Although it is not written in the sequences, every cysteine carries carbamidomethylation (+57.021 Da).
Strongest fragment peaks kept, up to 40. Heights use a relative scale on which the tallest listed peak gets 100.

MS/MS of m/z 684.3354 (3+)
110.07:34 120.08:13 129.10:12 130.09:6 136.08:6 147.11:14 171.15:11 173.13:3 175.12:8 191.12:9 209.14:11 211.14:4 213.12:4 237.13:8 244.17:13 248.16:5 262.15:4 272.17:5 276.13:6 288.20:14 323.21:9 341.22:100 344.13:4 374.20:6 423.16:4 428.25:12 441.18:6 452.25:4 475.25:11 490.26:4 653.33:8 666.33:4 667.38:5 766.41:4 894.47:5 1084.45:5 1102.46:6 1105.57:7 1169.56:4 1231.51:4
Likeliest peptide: HVM[+15.9949]EYTTHSFLAGELATK
Match probability: 60%
Precursor neutral mass: 2049.984 Da
Assigned peaks: 110.07: immonium H | 147.11: y1 | 120.08: immonium F | 129.10: y1-H2O | 209.14: a2 | 237.13: b2 | 130.09: y1-NH3 | 1102.46: b9 | 136.08: immonium Y | 248.16: y2 | 1084.45: b9-H2O | 1231.51: b10-H2O

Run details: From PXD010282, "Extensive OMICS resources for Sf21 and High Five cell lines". The study's record names Spodoptera frugiperda and Trichoplusia ni. The sample: strain: Sf21; material: cells; extract: tryptic peptides, high pH reversed-phase prefractionated; method: MaxQuant Andromeda peak list, HCD FTMS. Digestion protease: trypsin. Fragment peaks have been charge-reduced to 1+ wherever their charge could be determined.